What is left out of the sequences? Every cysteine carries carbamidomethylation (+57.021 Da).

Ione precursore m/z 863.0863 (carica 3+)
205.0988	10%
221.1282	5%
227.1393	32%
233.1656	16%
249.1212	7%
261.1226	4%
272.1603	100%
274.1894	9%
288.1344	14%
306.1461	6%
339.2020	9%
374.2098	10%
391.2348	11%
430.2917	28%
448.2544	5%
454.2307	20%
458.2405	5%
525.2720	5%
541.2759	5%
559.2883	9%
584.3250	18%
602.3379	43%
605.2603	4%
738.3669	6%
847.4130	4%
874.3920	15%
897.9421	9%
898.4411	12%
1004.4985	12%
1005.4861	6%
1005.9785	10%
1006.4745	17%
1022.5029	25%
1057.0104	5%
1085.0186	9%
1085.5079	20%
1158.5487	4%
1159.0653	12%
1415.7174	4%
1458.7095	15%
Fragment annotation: 274.1894 is y2 | 430.2917 is y3 | 602.3379 is y5 | 1022.5029 is y9 | 738.3669 is y13²⁺ | 847.4130 is y15²⁺ | 897.9421 is y16²⁺ | 1005.9785 is y18²⁺ | 1085.0186 is y20²⁺ | 1158.5487 is y21²⁺ | 272.1603 is b3 | 584.3250 is y5-H2O | 1004.4985 is y9-H2O | 1005.4861 is y9-NH3 | 1458.7095 is y13-NH3 | 458.2405 is b5-H2O | 559.2883 is b6-H2O | 205.0988 is FG internal | 288.1344 is FGT-H2O internal | 306.1461 is FGT internal | 339.2020 is PLQ internal | 454.2307 is PLQD internal | 898.4411 is y16²⁺ M+1 | 1006.4745 is y18²⁺ M+1
Top hit: TGLFGTSETFAPLQDASFDGDRVR (very likely, 90%)
Molecular formula: C113H171N31O39 | Theoretical neutral mass: 2586.2350 Da | Intensity explained: 71% | Cleavages seen: 10 of 23 | Neutral mass: 2586.237 Da

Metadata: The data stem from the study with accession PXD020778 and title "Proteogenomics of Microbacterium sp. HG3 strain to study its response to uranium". Sampled organism(s): Microbacterium sp. Conditions of this sample: strain: HG3. Protease: trypsin. MS instrument: Q Exactive HF.